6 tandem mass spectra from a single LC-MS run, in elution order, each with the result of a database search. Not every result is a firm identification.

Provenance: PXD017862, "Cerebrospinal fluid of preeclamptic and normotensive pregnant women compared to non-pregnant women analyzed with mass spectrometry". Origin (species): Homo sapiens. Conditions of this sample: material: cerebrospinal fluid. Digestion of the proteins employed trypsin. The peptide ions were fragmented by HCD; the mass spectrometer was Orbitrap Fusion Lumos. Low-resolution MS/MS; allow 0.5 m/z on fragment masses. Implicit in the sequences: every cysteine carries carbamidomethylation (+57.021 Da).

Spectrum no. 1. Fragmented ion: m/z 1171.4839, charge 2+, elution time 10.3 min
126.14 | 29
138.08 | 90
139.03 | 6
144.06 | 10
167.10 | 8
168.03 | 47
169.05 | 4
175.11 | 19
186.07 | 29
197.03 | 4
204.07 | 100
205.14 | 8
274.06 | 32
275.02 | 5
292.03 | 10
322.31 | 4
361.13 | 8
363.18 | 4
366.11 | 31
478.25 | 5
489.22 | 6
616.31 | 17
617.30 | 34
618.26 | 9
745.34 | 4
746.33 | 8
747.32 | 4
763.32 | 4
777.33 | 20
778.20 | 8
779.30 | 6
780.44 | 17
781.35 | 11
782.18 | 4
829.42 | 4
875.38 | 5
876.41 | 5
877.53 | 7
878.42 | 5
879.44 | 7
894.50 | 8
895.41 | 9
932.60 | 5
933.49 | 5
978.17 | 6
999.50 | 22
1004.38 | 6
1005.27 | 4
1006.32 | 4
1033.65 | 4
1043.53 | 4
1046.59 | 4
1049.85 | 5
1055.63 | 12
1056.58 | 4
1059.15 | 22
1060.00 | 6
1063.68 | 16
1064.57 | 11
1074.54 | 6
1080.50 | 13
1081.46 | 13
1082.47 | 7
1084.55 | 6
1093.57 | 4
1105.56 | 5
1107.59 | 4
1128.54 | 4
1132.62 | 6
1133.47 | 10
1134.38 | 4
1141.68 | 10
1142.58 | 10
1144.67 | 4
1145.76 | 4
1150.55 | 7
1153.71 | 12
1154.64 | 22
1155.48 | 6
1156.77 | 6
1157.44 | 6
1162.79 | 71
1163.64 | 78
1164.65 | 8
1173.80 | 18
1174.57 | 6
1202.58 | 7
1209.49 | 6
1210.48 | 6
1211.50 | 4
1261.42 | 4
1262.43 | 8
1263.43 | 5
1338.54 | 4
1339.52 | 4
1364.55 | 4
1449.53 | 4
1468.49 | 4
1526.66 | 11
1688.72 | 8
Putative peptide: SQ[+0.9840]REDEEEEEGENYQKGER, 30% / SQREDEEEEEGEN[+0.9840]YQKGER, 10% / none of these, 60%
Precursor neutral mass: 2340.953 Da
Fragment ions, taking the likeliest candidate:
  175.11 y1
  361.13 y3
  489.22 y4
  617.30 y5
  780.44 y6
  894.50 y7
  1080.50 y9
  1209.49 y10
  1338.54 y11
  1063.68 y17 2+
  746.33 b6
  875.38 b7
  1004.38 b8
  1133.47 b9
  1262.43 b10
  763.32 y6-NH3
  1449.53 y12-H2O
  1162.79 prec-H2O 2+
  618.26 y5 13C
  747.32 b6 13C
  781.35 y6 13C
  1005.27 b8 13C
  1134.38 b9 13C
  1210.48 y10 13C
  1263.43 b10 13C
  1339.52 y11 13C

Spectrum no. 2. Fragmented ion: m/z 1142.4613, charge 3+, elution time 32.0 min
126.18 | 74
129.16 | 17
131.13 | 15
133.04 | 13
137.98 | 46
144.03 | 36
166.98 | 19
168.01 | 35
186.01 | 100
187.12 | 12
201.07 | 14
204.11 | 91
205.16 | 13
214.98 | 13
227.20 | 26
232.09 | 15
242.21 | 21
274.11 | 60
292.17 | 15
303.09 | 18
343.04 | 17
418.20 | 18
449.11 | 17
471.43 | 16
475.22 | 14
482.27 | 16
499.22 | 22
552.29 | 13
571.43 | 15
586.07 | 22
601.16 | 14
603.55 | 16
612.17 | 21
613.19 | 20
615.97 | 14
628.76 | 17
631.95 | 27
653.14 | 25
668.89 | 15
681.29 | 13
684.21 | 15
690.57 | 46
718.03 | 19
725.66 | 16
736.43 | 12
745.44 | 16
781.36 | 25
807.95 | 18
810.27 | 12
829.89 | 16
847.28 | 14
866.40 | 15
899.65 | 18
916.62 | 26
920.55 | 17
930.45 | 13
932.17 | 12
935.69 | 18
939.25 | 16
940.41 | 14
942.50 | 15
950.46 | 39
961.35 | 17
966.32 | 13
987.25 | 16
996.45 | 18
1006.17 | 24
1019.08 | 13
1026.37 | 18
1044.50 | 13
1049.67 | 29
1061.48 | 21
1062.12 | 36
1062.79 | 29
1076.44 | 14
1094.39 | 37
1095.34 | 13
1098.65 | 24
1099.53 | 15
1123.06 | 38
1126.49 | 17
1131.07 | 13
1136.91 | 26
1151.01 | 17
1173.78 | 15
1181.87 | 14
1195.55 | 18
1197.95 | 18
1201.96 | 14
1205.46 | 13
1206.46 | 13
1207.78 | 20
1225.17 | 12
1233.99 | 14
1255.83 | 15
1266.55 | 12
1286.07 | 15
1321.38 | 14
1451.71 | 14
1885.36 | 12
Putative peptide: IQCAAGYEQ[+0.9840]SEHNVCQDIDECTAGTHNCR as its M+1 isotope, 75% / IQCAAGYEQSEHNVCQ[+0.9840]DIDECTAGTHNCR as its M+1 isotope, 15%
Protein match: EGF-containing fibulin-like extracellular matrix protein 1 (EFEMP1, Q12805)
Species: Homo sapiens
Precursor neutral mass: 3424.362 Da (M+1 peak)
Fragment ions, taking the likeliest candidate:
  168.01 y2 2+
  449.11 y3
  586.07 y4
  916.62 y8
  1076.44 y9
  1205.46 y10
  684.21 y17 3+
  1094.39 y18 2+
  1201.96 y20 2+
  1266.55 y21 2+
  961.35 y24 3+
  1062.12 y27 3+
  242.21 b2
  601.16 b6
  745.44 b13 2+
  939.25 b16 2+
  996.45 b17 2+

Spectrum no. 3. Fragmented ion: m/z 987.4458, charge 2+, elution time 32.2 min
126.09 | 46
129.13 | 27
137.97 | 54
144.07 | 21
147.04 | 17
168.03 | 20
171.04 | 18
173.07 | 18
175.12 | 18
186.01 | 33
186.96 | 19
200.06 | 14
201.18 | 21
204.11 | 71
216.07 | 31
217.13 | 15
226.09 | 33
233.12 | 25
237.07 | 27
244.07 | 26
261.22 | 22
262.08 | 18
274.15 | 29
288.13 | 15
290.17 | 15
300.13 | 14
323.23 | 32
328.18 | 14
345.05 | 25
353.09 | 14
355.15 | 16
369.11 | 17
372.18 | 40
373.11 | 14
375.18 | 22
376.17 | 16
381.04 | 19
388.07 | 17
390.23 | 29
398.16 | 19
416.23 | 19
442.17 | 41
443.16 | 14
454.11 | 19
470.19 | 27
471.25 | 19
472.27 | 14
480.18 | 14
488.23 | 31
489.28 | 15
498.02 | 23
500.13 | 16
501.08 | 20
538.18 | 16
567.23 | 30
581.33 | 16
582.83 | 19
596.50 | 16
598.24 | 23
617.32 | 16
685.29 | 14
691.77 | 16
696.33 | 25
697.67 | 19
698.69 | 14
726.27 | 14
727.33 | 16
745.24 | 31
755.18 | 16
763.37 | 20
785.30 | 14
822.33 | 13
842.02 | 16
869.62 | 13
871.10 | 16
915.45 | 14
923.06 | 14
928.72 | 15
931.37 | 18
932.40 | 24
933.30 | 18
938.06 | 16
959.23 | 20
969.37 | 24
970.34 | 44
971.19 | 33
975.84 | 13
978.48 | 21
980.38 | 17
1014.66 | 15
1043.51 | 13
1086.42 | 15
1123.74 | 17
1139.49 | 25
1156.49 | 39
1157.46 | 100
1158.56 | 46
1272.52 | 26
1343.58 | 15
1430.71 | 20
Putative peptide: GGETAQSADPQ[+0.9840]WEQLNNK, 35% / GGETAQSADPQWEQ[+0.9840]LNNK, 30% / GGETAQSADPQWEQLNN[+0.9840]K, 20% / GGETAQSADPQWEQLN[+0.9840]NK, 10%
Protein match: Heparin cofactor 2 (SERPIND1, P05546)
Species: Homo sapiens
Precursor neutral mass: 1972.877 Da
Fragment ions, taking the likeliest candidate:
  147.04 y1
  261.22 y2
  375.18 y3
  488.23 y4
  745.24 y6
  931.37 y7
  1157.46 y9
  1272.52 y10
  1343.58 y11
  1430.71 y12
  244.07 b3
  345.05 b4
  416.23 b5
  470.19 y4-H2O
  598.24 y5-H2O
  727.33 y6-H2O
  1139.49 y9-H2O
  226.09 b3-H2O
  398.16 b5-H2O
  685.29 b8-NH3
  216.07 a3
  388.07 a5
  1043.51 b11 or y8-NH3
  978.48 prec-H2O 2+
  1158.56 y9 13C

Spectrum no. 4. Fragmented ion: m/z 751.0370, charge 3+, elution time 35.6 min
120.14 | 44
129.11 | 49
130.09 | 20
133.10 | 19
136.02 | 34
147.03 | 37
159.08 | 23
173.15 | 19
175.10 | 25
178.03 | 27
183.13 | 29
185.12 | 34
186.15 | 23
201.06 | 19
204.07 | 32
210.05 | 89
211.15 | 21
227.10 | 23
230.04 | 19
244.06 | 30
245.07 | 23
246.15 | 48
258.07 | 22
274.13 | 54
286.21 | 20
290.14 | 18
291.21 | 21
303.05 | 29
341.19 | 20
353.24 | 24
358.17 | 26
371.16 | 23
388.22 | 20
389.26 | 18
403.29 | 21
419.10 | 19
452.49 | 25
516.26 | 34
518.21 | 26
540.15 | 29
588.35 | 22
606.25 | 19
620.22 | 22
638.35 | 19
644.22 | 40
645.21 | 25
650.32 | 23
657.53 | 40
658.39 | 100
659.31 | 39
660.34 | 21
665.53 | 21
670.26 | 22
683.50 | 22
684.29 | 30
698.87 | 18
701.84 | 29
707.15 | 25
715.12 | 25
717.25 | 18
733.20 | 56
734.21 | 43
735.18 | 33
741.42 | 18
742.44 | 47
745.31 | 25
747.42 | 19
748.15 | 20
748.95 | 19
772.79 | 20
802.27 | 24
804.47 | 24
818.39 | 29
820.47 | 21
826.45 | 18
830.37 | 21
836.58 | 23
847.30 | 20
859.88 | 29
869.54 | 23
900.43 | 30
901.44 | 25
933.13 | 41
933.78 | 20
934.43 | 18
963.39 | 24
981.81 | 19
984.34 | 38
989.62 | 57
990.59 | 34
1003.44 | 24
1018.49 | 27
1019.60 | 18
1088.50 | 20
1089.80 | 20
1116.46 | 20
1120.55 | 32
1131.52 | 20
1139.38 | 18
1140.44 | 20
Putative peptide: CLLEQLKPCHGLSAPEN[+0.9840]GAR, 95%
Precursor mass error: +0.3 ppm
Share of listed intensity explained: 17%
Protein match: Seizure protein 6 homolog (SEZ6, Q53EL9)
Species: Homo sapiens
Precursor neutral mass: 2250.089 Da
Order taken from the database: C1-L2, Q5-L6, P8-L12, S13-N17
Fragment ions:
  175.10 y1
  246.15 y2
  303.05 y3
  802.27 y8
  684.29 y13 2+
  748.15 y14 2+
  933.13 y17 2+
  989.62 y18 2+
  274.13 b2
  516.26 b4
  1003.44 b18 2+
  644.22 y6 or b5
  804.47 y15 2+ or b14 2+
  745.31 prec-H2O 3+

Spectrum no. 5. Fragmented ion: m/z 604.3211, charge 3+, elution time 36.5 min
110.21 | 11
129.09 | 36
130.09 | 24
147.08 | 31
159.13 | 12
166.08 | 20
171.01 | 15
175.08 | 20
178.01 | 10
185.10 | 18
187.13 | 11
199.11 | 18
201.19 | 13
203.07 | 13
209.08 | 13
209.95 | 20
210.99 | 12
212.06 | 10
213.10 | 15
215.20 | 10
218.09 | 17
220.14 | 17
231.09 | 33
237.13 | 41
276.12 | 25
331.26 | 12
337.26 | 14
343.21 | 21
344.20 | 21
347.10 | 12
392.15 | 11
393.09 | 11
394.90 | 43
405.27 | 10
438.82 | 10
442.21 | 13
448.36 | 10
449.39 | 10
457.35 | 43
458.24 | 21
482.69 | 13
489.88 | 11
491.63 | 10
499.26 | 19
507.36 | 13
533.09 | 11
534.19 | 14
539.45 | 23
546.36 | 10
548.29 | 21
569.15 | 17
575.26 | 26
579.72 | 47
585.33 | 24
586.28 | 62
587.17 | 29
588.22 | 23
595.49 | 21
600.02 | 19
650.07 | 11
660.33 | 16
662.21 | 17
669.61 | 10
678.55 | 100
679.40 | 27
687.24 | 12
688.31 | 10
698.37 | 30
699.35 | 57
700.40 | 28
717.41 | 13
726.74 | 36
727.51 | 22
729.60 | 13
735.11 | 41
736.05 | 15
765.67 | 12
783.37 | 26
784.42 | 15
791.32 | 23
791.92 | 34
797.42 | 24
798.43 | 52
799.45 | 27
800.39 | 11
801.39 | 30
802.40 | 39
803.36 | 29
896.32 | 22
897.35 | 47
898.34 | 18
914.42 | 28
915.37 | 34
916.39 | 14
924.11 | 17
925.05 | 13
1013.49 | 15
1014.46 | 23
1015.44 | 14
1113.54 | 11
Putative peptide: LHQYDGSIVVIQ[+0.9840]NPAR, 60% / LHQYDGSIVVIQN[+0.9840]PAR, 35%
Protein match: Cell adhesion molecule 4 (CADM4, Q8NFZ8)
Species: Homo sapiens
Precursor neutral mass: 1809.941 Da
Fragment ions, taking the likeliest candidate:
  175.08 y1
  343.21 y3
  457.35 y4
  586.28 y5
  699.35 y6
  798.43 y7
  801.39 b7
  914.42 b8
  1013.49 b9
  507.36 b9 2+
  735.11 b13 2+
  783.37 b7-H2O or b14 2+
  587.17 y5 13C
  700.40 y6 13C
  799.45 y7 13C

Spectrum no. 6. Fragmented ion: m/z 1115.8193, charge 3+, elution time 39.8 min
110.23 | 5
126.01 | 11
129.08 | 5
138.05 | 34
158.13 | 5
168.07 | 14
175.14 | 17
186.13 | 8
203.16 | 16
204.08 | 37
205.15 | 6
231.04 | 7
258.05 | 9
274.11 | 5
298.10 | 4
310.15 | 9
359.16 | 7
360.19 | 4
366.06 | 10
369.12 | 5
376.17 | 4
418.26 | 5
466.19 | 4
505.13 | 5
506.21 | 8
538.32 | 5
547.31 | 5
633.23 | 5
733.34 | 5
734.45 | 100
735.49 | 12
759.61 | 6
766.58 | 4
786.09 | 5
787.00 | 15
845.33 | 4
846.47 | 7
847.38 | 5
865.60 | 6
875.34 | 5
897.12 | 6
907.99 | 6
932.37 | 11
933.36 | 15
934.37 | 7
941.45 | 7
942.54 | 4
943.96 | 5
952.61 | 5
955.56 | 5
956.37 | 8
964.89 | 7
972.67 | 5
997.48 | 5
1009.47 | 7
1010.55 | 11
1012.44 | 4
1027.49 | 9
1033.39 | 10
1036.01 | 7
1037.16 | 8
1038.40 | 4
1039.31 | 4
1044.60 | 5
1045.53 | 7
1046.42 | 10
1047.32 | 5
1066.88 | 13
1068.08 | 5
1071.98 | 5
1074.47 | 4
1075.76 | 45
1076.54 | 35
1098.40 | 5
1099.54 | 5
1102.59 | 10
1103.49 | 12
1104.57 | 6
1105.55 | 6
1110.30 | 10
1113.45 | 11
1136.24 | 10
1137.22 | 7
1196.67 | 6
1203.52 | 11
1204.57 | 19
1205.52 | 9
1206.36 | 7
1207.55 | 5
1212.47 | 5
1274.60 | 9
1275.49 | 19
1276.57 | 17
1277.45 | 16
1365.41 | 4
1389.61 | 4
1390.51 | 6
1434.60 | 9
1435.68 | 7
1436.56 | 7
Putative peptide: MVQEQCCHSQLEELHCATGISLAN[+0.9840]EQDR as its M+1 isotope, 85% / none of these, 15%
Share of listed intensity explained: 23%
Protein match: Fibulin-1 (FBLN1, P23142)
Species: Homo sapiens
Precursor neutral mass: 3344.436 Da (M+1 peak)
Order taken from the database: M1-V2, E4-E12, E13-L14, A23-N24, Q26-D27
Fragment ions:
  175.14 y1
  418.26 y3
  547.31 y4
  274.11 y4 2+
  733.34 y6
  846.47 y7
  933.36 y8
  1046.42 y9
  1103.49 y10
  1204.57 y11
  1275.49 y12
  787.00 y14 2+
  907.99 y16 2+
  231.04 b2
  359.16 b3
  955.56 b15 2+
  203.16 a2
  847.38 y7 13C
  934.37 y8 13C
  1047.32 y9 13C
  1104.57 y10 13C
  1205.52 y11 13C
  1276.57 y12 13C